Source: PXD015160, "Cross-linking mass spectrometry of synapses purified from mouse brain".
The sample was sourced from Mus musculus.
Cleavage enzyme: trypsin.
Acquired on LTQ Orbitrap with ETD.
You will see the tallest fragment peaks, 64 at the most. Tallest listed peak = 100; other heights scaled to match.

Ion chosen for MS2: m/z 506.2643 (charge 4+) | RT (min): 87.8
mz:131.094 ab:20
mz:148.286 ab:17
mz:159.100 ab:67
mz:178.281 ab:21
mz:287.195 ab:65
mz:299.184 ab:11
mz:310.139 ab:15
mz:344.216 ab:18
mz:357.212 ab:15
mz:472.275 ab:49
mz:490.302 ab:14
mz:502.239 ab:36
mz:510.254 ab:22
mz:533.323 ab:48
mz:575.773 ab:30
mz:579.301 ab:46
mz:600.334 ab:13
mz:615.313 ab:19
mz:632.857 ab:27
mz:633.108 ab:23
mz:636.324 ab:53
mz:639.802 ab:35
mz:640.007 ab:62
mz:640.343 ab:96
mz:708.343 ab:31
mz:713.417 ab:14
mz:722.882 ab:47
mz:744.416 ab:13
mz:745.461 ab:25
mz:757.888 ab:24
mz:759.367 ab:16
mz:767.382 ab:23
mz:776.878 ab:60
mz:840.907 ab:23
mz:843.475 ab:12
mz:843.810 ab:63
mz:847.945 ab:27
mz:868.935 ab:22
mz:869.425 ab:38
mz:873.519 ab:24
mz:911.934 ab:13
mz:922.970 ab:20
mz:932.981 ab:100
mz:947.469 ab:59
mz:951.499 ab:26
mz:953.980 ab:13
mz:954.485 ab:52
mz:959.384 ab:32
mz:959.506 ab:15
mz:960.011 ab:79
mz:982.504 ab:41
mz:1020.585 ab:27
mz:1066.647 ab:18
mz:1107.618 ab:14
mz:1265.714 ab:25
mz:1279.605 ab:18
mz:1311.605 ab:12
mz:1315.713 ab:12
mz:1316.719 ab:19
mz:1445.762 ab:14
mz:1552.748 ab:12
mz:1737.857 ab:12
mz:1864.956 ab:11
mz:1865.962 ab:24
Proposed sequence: VIPYAAIQFSAHEEYKR (99%)
Modifications: none; Calculated monoisotopic mass: 2021.0371 Da; Error: -4.4 ppm; Share of listed intensity explained: 39%; Backbone bonds with an ion: 10 of 16; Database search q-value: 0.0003; Species: Mus musculus
Fragment matches:
z1 159.100
z2 287.195
c4 490.302
z8²⁺ 502.239
z9²⁺ 575.773
z4 579.301
z16³⁺ 636.324
z10²⁺ 639.802
z5 708.343
c13²⁺ 722.882
c7 745.461
z13²⁺ 767.382
c15²⁺ 868.935
c8 873.519
c16²⁺ 932.981
z16²⁺ 953.980
c9 1020.585
c10 1107.618
z10+H 1279.605
c12 1315.713
c12+i 1316.719
c16 1864.956
c16+i 1865.962